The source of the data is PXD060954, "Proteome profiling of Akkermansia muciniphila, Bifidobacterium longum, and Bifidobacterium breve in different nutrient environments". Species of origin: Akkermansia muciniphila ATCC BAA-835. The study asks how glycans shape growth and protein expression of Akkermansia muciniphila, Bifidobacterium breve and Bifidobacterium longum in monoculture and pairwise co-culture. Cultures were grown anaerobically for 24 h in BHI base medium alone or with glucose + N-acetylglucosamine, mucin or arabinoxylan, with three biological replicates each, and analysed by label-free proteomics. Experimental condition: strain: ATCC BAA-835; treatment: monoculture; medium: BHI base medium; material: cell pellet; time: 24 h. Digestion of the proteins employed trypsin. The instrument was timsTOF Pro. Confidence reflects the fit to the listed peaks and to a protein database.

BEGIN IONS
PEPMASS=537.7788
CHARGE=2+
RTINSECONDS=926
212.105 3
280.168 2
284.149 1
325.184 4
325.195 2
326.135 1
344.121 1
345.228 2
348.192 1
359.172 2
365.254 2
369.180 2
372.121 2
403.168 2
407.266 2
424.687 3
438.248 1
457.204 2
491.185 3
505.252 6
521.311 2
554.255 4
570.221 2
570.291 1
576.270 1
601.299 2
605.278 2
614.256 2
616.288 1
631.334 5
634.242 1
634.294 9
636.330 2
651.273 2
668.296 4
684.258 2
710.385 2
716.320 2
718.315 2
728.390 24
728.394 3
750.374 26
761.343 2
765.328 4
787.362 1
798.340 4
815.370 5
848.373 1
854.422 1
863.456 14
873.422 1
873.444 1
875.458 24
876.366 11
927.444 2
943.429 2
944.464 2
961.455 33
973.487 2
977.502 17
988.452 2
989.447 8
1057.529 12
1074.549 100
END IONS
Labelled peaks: {"b2": 212.105, "b3": 325.184, "int(NDN)": 344.121, "y3": 407.266, "int(NIND)": 457.204, "int(NDNF)": 491.185, "y4": 521.311, "b5": 554.255, "y5": 636.330, "b6-NH3": 651.273, "b6": 668.296, "y6": 750.374, "b7-NH3": 798.340, "b7": 815.370, "y7": 863.456, "y8": 977.502, "p": 1074.549}
Likeliest peptide: PNINDNFLK
ID confidence: almost certain, 99%
Mods: none; Calculated monoisotopic mass: 1073.5506 Da; Error: -7.0 ppm; Explained intensity: 49%; Cleavages seen: 7 of 8; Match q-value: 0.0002; Source protein: LL-diaminopimelate aminotransferase (Amuc_1185, B2URC5); Protein positions: 120-128; Protein's organism: Akkermansia muciniphila; Residues the ladder does not order: L8-K9